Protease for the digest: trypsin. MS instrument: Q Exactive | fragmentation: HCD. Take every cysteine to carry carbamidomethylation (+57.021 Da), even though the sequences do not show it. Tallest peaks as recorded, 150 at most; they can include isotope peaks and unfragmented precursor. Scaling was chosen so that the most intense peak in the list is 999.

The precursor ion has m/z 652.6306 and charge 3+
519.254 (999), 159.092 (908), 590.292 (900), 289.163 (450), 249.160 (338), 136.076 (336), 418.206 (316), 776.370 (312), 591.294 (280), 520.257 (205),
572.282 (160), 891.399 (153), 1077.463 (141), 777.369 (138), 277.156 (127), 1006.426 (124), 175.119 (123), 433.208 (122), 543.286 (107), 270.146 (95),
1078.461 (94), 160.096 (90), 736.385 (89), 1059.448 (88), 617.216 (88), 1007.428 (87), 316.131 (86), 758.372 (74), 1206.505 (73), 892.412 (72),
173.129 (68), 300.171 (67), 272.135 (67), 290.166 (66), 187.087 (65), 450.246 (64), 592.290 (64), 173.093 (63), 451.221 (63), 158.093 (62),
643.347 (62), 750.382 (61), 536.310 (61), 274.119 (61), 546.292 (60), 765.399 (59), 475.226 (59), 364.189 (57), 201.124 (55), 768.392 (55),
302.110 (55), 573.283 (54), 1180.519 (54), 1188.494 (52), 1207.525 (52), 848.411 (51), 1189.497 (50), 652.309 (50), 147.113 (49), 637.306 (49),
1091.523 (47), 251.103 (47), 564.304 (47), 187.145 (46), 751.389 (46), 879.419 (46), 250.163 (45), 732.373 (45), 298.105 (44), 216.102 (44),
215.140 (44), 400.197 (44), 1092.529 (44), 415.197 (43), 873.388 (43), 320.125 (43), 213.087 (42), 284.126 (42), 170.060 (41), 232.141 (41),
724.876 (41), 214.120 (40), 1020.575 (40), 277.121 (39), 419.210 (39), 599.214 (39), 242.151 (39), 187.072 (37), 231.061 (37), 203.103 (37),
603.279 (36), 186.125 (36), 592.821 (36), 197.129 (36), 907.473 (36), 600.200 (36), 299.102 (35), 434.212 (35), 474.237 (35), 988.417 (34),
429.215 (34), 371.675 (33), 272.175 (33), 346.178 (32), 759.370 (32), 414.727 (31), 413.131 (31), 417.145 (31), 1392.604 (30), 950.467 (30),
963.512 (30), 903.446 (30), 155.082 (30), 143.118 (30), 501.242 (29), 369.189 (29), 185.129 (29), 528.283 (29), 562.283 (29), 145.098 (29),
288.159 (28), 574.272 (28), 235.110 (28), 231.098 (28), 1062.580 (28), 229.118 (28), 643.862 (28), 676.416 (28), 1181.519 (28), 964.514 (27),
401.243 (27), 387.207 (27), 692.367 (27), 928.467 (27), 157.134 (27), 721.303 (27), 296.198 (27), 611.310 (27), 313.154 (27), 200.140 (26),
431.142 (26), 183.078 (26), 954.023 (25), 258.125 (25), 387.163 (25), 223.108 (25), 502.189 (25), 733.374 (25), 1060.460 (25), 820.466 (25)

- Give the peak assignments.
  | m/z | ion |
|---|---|
| 136.076 | imm Y |
| 145.098 | int. AT-CO |
| 155.082 | int. AT-H2O |
| 158.093 | y1-NH3 |
| 159.092 | imm W |
| 160.096 | imm W isotope |
| 173.093 | int. AT |
| 173.129 | int. SL-CO |
| 175.119 | y1 |
| 187.072 | int. AD |
| 201.124 | int. SL |
| 203.103 | int. TE-CO |
| 213.087 | int. TE-H2O |
| 223.108 | int. YS-CO |
| 231.061 | int. DD |
| 231.098 | int. TE |
| 232.141 | y2 |
| 249.160 | a2 |
| 250.163 | a2 isotope |
| 251.103 | int. YS |
| 258.125 | int. WA |
| 272.135 | y3-NH3 |
| 272.175 | int. LW-CO |
| 277.156 | b2 |
| 289.163 | y3 |
| 290.166 | y3 isotope |
| 300.171 | int. LW |
| 316.131 | int. WE |
| 346.178 | b3-H2O |
| 364.189 | b3 |
| 387.207 | int. SLW |
| 400.197 | y4-H2O |
| 417.145 | int. DDW |
| 418.206 | y4 |
| 419.210 | y4 isotope |
| 429.215 | int. LWE |
| 431.142 | int. EADD |
| 433.208 | b4-H2O |
| 434.212 | b4-H2O isotope |
| 451.221 | b4 |
| 474.237 | int. SSLW |
| 501.242 | y5-H2O |
| 519.254 | y5 |
| 520.257 | y5 isotope |
| 536.310 | a5 |
| 546.292 | b5-H2O |
| 564.304 | b5 |
| 572.282 | y6-H2O |
| 573.283 | y6-H2O isotope |
| 590.292 | y6 |
| 591.294 | y6 isotope |
| 732.373 | b6-H2O |
| 733.374 | b6-H2O isotope |
| 750.382 | b6 |
| 751.389 | b6 isotope |
| 776.370 | y7 |
| 777.369 | y7 isotope |
| 873.388 | y8-H2O |
| 879.419 | b7 |
| 891.399 | y8 |
| 950.467 | b8 |
| 988.417 | y9-H2O |
| 1006.426 | y9 |
| 1007.428 | y9 isotope |
| 1059.448 | y10-H2O |
| 1060.460 | y10-H2O isotope |
| 1077.463 | y10 |
| 1078.461 | y10 isotope |
| 1180.519 | b10 |
| 1181.519 | b10 isotope |
| 1188.494 | y11-H2O |
| 1189.497 | y11-H2O isotope |
| 1206.505 | y11 |

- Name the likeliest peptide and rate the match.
  IYSSLWEADDWATEGGR
Estimated probability: 0.99

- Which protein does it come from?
  Xyloglucan endotransglucosylase/hydrolase protein 14 (XTH14, Q9ZSU4, Arabidopsis thaliana), residues 188 to 204.